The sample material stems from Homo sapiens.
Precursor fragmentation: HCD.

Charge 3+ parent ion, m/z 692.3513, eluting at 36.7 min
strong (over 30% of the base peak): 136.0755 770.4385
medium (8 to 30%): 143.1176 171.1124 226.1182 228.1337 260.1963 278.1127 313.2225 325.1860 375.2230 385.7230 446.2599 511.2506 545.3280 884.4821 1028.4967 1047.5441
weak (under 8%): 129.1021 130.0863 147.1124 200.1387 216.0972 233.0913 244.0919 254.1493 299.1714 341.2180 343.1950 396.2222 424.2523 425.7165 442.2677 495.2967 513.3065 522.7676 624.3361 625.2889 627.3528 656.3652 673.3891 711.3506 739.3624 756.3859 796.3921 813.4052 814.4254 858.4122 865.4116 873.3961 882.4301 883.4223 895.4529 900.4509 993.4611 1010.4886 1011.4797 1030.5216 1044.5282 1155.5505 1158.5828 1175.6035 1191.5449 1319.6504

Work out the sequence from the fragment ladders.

Neutral precursor mass: 2074.032 Da, from m/z 692.3513 at charge 3+.

Reading the y ions from the C-terminus, with water plus a proton (19.018) as the start:
y1 147.1124: +128.0946 = K
y2 260.1963: +113.0839 = L/I
y3 375.2230: +115.0267 = D
y4 446.2599: +71.0369 = A
y5 545.3280: +99.0681 = V
y6 673.3891: +128.0611 = Q
y7 770.4385: +97.0494 = P
y8 884.4821: +114.0436 = N
y9 1047.5441: +163.0620 = Y
y10 1175.6035: +128.0594 = Q
y12 1319.6504: +144.0469 = a gap that may be G + S (this step gives no order)
Interval from the last y ion to the full peptide (MH+): 755.39 = a gap of unknown composition

b-ion series, N-terminus onward, starting at 1.007 (a proton):
b2 171.1124: +170.1051 = a gap that may be A + V, or G + L/I (this step gives no order)
b3 228.1337: +57.0213 = G
b4 341.2180: +113.0843 = L/I
b5 442.2677: +101.0497 = T
b6 513.3065: +71.0388 = A
b8 756.3859: +243.0794 = a gap that may be D + Q, or E + N (this step gives no order)
b9 813.4052: +57.0193 = G
b11 1028.4967: +215.0915 = a gap that may be N + T, or Q + S (this step gives no order)

From b 813.4052, y 1175.6035 and the neutral mass: 87.04 = S

The steps fix {170.1051}GLTA{243.0794}GSQYNPQVADLK, where a mass stands for residues that they leave open. Each L may be isoleucine.

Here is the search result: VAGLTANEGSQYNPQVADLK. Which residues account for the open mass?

VA weighs 170.106, for the gap of 170.1051.
NE weighs 243.086, for the gap of 243.0794.
The whole peptide comes to 2074.033 Da, against 2074.032 measured.

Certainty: 99%
What each peak is: 129.1021 -> y1-H2O; 130.0863 -> y1-NH3; 136.0755 -> immonium Y; 143.1176 -> a2; 147.1124 -> y1; 171.1124 -> b2; 200.1387 -> a3; 216.0972 -> int SQ; 226.1182 -> int PQ; 228.1337 -> b3; 244.0919 -> int NE; 260.1963 -> y2; 278.1127 -> int YN; 299.1714 -> int QVA; 313.2225 -> a4; 325.1860 -> int PQV; 341.2180 -> b4; 343.1950 -> int AGLT; 375.2230 -> y3; 385.7230 -> y7++; 396.2222 -> int PQVA; 424.2523 -> b5-H2O; 442.2677 -> b5; 446.2599 -> y4; 495.2967 -> b6-H2O; 511.2506 -> int PQVAD; 513.3065 -> b6; 545.3280 -> y5; 624.3361 -> int PQVADL; 656.3652 -> y6-NH3; 673.3891 -> y6; 739.3624 -> b8-NH3; 756.3859 -> b8; 770.4385 -> y7; 813.4052 -> b9; 882.4301 -> b10-H2O; 884.4821 -> y8; 1010.4886 -> b11-H2O; 1011.4797 -> b11-NH3; 1028.4967 -> b11; 1030.5216 -> y9-NH3; 1047.5441 -> y9; 1158.5828 -> y10-NH3; 1175.6035 -> y10; 1319.6504 -> y12